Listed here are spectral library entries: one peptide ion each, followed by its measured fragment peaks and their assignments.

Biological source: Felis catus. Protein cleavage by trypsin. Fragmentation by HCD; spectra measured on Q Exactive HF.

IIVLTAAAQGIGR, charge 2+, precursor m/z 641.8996
(101.071 11) "Imm-Q"
(102.055 16)
(104.053 10)
(110.072 33)
(120.081 45)
(129.066 8)
(129.103 49)
(130.087 13)
(136.076 71)
(147.076 6)
(147.113 16)
(158.093 9) "y1-NH3"
(159.092 10)
(169.097 8)
(169.133 9)
(171.112 7) "int. GI"
(173.092 4) "int. TA"
(173.129 8)
(175.071 9)
(175.119 36) "y1"
(183.149 9)
(185.165 27) "int. IV-CO"
(187.108 8)
(197.128 8) "int. LT-H2O"
(199.145 4)
(199.180 82) "a2"
(201.124 14)
(208.313 5)
(208.336 5)
(211.144 6)
(213.160 22) "int. IV"
(215.139 10) "int. LT"
(217.081 4)
(217.137 6)
(226.118 8)
(227.175 100) "b2"
(229.118 8)
(232.140 11) "y2"
(243.131 5)
(245.076 6)
(249.159 9)
(255.145 8)
(268.166 7)
(276.066 15)
(296.197 7)
(326.243 32) "b3"
(347.137 10)
(375.130 11)
(402.246 11) "y4"
(474.201 8)
(530.304 9) "y5"
(596.352 23)
(601.342 21) "y6"
(658.373 19)
(672.380 26) "y7"
(709.432 10)
(743.418 39) "y8"
(744.412 6)
(764.424 9)
(808.506 16)
(844.465 63) "y9"
(907.567 9)
(957.550 39) "y10"
(1056.615 42) "y11"
Confidence: confident, 99%

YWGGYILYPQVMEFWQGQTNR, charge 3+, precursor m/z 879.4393
(129.103 17)
(130.065 6)
(130.087 7)
(132.081 6)
(136.076 100) "Imm-Y"
(141.102 7)
(147.113 11)
(157.134 5)
(158.093 5) "y1-NH3"
(159.092 29) "Imm-W"
(169.097 6)
(171.113 5)
(173.129 6)
(175.119 15) "y1"
(183.113 5)
(185.129 7)
(186.088 6) "int. QG"
(187.087 5)
(191.082 11)
(197.128 5)
(198.124 6) "int. PQ-CO"
(199.180 5)
(200.139 7) "int. QV-CO"
(201.123 10)
(203.122 5)
(204.135 8)
(211.144 5)
(218.151 6)
(219.113 6)
(226.119 45) "int. PQ"
(228.135 7) "int. QV"
(229.118 10)
(242.150 10)
(249.160 7) "int. YI-CO"
(256.166 5)
(261.091 5) "int. ME"
(267.114 6)
(277.157 7) "int. YI"
(278.115 8) "int. GGY"
(299.141 5)
(301.128 5) "int. WGG"
(322.155 6) "a2"
(325.188 15) "int. PQV"
(350.152 5) "b2"
(390.211 7) "y3"
(391.196 7) "int. GGYI"
(402.271 5)
(405.214 5)
(410.137 6)
(429.246 22)
(575.291 25) "y5"
(686.328 7) "y6-NH3"
(703.348 13) "y6"
(712.340 6)
(740.344 6) "b6"
(825.422 5)
(889.430 14) "y7"
(1014.620 10)
(1036.502 13) "y8"
(1165.537 11) "y9"
(1296.587 12) "y10"
(1297.573 6)
(1395.651 6) "y11"
(1620.761 5) "y13"
Confidence: probable, 90%